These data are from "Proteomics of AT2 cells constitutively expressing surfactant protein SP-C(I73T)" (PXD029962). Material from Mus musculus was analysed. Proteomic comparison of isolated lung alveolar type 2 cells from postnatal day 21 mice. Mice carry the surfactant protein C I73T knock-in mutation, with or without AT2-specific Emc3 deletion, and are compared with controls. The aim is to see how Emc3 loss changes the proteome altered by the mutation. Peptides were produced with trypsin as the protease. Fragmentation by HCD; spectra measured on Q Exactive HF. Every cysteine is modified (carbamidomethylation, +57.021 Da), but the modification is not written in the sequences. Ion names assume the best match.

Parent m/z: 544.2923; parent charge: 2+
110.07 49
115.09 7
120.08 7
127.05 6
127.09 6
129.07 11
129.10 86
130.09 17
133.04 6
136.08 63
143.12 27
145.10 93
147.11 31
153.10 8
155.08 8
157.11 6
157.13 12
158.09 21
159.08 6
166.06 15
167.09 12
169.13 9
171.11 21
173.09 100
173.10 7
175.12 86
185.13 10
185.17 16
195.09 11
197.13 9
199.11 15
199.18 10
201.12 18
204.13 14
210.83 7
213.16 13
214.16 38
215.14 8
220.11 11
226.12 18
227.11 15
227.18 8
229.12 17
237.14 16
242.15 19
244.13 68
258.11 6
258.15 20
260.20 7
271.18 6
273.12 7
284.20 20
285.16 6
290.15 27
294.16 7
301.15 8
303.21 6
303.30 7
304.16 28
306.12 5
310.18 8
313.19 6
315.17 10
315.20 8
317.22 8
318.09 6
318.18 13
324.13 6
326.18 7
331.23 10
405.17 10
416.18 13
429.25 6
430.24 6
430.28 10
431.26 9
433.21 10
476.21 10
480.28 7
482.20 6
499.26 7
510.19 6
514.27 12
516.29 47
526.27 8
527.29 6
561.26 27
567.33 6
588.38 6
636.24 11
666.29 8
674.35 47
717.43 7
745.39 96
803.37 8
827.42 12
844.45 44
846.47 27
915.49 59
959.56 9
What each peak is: 175.12: y1 +R | 304.16: y2 +E | 433.21: y3 +E | 561.26: y4 +Q | 674.35: y5 +L | 745.39: y6 +A | 844.45: y7 +V | 915.49: y8 +A | 173.09: b2 +TA | 244.13: b3 +A | 157.11: y1-18 | 158.09: y1-17 | 416.18: y3-17 | 827.42: y7-17 | 155.08: b2-18 | 226.12: b3-18 | 145.10: a2 | 242.15: internal AAV | 284.20: internal VAL | 313.19: internal ALQ
Best candidate: TAAVALQEER [0.99]
Modifications: none | Elemental formula: C45H78N14O17 | Error: +2.9 ppm | Backbone bonds with an ion: 8 of 9 | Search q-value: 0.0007 | Species: Mus musculus | Stretches of unproven order: T1-A2